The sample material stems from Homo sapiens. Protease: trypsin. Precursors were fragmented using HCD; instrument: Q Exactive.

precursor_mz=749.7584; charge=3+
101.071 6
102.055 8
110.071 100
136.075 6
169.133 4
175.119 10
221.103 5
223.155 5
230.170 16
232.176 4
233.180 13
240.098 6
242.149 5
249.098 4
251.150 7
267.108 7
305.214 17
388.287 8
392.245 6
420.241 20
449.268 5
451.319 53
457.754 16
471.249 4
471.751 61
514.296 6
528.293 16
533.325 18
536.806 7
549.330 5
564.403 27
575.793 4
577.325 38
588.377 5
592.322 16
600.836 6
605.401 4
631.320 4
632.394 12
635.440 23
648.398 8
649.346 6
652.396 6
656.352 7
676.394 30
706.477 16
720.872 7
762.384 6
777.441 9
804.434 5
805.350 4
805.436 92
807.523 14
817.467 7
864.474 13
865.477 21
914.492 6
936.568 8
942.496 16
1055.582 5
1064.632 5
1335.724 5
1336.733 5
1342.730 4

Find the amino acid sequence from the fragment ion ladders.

With m/z 749.7584 and charge 3+, the precursor has a neutral mass of 2246.253 Da.

Here is the y series, read from the C-terminus and starting from water plus a proton (19.018):
y1 451.319: +432.301 = K(+304.21)
y2 564.403: +113.084 = L/I
y3 635.440: +71.037 = A
y4 706.477: +71.037 = A
y5 807.523: +101.046 = T
y6 936.568: +129.045 = E
y7 1064.632: +128.064 = Q
From the end of the y ladder to the whole peptide (MH+): 1182.63 = an unassigned stretch

b ladder (N-terminus first), start = proton (1.007):
b1 392.245: +391.238 = S with the terminal +304.21
b2 449.268: +57.023 = G
b3 577.325: +128.057 = Q
b4 676.394: +99.069 = V
b5 805.436: +129.042 = E
b6 942.496: +137.060 = H
b7 1055.582: +113.086 = L/I

Between the cleavages of b 1055.582 and y 1064.632, by the precursor mass: 128.05 = Q

(+304.21)-SGQVEHLQQETAALK(+304.21) is the matched peptide, and its calculated mass is 2246.252 Da. Telling L from I takes more than these masses.

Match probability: 0.99
Peak identities:
- 110.071: immonium H
- 805.436: b5
- 471.751: b6(2+)
- 451.319: y1
- 577.325: b3
- 676.394: b4
- 564.403: y2
- 635.440: y3
- 305.214: cleaved tag
- 942.496: b6
- 528.293: b7(2+)
- 592.322: b8(2+)
- 706.477: y4
- 807.523: y5
- 777.441: a5
- 936.568: y6
- 102.055: immonium E
- 648.398: a4
- 656.352: b9(2+)
- 267.108: int EH
- 720.872: b10(2+)
- 251.150: int HL
- 762.384: b11-H2O(2+)
- 392.245: b1
- 101.071: immonium Q
- 223.155: int HL-CO
- 1055.582: b7
- 549.330: a3
- 1064.632: y7
- 242.149: int LQ
- 449.268: b2
- 249.098: int EH-H2O